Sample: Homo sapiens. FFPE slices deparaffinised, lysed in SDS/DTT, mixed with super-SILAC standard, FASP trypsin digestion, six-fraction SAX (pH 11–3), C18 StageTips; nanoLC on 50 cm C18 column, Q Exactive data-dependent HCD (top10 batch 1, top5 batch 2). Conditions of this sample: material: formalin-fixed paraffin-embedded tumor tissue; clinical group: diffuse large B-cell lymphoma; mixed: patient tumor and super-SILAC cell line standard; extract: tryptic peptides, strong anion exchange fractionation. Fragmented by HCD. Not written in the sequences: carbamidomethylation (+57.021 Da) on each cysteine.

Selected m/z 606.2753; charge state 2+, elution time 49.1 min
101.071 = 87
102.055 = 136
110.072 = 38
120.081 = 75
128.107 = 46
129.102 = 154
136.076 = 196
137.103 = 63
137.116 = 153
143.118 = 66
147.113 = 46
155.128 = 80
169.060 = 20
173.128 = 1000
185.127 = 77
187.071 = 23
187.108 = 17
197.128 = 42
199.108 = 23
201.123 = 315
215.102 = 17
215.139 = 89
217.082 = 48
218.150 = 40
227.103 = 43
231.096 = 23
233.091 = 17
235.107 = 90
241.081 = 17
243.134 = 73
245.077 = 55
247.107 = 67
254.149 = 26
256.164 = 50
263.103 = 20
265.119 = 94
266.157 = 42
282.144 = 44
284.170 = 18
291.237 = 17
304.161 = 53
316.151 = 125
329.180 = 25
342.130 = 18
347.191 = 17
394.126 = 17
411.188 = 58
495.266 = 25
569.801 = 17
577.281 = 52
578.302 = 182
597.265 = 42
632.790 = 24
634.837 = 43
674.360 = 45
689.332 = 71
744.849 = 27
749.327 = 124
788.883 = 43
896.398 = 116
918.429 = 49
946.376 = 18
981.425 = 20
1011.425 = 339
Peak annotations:
y1 +K 147.113
y2 +A 218.150
y3 +E 347.191
y5 +TE 577.281
y7 +GD 749.327
y8 +F 896.398
y9 +N[Deamidated] 1011.425
b2 +TV 201.123
b3 +N[Deamidated] 316.151
y1-H2O 129.102
y3-H2O 329.180
a2 173.128
p-H2O²⁺ 597.265
int VN[Deamidated]-CO 187.108
int VN[Deamidated] 215.102
int DT 217.082
int TE 231.096
int N[Deamidated]F-CO 235.107
int N[Deamidated]F 263.103
imm. E 102.055
imm. F 120.081
Proposed peptides:
1. TVN[Deamidated]FGDTEEAK [0.99]
Molecular formula: C51H78N12O22
Matched intensity: 55%
Backbone bonds with an ion: 7 of 10
Stretches of unproven order: T1-V2, G5-D6, T7-E8